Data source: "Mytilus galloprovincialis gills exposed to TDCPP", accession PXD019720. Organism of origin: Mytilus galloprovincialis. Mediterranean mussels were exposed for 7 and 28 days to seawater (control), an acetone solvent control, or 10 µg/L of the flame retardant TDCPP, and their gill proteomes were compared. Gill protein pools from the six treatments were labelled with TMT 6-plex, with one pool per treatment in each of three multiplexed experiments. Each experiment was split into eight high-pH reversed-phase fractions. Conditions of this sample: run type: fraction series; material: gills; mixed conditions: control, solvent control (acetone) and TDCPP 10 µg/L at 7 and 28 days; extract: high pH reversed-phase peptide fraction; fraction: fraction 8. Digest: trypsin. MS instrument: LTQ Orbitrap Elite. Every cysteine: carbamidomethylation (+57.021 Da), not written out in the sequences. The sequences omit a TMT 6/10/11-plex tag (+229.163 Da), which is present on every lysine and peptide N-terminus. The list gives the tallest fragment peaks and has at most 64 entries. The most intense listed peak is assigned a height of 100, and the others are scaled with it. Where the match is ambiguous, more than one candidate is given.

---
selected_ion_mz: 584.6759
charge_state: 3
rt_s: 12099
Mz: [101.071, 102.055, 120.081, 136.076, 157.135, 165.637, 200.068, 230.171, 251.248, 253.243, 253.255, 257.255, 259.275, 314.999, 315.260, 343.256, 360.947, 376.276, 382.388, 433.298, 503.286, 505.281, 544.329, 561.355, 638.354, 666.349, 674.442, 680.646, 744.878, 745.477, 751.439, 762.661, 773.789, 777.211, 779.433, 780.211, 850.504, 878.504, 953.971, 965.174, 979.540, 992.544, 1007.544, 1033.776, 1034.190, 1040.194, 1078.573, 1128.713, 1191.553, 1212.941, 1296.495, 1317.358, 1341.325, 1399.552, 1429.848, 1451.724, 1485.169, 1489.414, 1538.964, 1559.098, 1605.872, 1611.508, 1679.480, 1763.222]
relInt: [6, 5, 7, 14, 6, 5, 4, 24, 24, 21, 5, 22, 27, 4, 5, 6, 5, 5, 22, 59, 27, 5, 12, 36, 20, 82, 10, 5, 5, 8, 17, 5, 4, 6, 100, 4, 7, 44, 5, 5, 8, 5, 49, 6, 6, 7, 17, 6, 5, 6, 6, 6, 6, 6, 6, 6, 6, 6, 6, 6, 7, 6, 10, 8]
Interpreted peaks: imm(Q) (101.071) | imm(E) (102.055) | imm(Y) (136.076) | tag ion (230.171) | a1 (315.260) | b1 (343.256) | y1 (376.276) | y2 (433.298) | b2 (503.286) | y3-17 (544.329) | y3 (561.355) | a3 (638.354) | b3 (666.349) | y4 (674.442) | y5 (745.477) | a4 (751.439) | b4 (779.433) | a5 (850.504) | b5 (878.504) | b6 (1007.544) | b7 (1078.573)
Shortlist:
- LCYLVEALQGK - 99%
Modifications: only the fixed ones; Intensity explained: 62%; Backbone bonds with an ion: 10 of 10; Protein match: Filamin (MGAL_10B000650, A0A8B6DL76); Location: 60-70; Protein's organism: Mytilus galloprovincialis; Observed mass: 1751.006 Da; Peptide ends: one end was not made by the enzyme; Stretches of unproven order: none